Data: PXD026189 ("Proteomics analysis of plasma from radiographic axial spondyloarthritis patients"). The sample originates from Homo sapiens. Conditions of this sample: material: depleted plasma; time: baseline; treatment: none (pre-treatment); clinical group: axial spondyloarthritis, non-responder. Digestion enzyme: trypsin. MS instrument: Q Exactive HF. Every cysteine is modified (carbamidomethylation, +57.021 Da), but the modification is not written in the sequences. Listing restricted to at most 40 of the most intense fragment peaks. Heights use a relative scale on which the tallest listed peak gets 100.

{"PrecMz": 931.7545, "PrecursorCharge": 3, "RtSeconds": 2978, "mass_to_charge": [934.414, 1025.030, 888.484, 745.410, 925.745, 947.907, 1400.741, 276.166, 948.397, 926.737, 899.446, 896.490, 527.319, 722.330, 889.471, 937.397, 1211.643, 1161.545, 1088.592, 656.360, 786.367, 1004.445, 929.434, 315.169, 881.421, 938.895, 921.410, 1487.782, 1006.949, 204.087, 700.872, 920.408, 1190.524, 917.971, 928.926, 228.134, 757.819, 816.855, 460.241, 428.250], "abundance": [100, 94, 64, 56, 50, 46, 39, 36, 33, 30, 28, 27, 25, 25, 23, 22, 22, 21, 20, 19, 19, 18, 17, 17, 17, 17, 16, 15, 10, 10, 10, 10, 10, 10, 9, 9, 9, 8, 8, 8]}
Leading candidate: EGVQKEDIPPADLSDQVPDTESETR plus a potassium ion in place of a proton (+37.956 Da), site not determined, probability 40%
Fragment annotation: 276.17: y2 +TR, 722.33: y6, 934.41: y8 +PD, 1161.55: y10 +QV, 757.82: y13 2+ +LSD[Cation:K], 947.91: y17 2+, 1004.45: y18 2+ +I, 1190.52: y21 2+ +KED, 786.37: b7, 899.45: b8 +I, 816.86: b15 2+, 938.90: y17-H2O 2+, 881.42: b8-H2O, 921.41: b17-H2O 2+, 925.75: precursor-H2O 3+, 228.13: internal VQ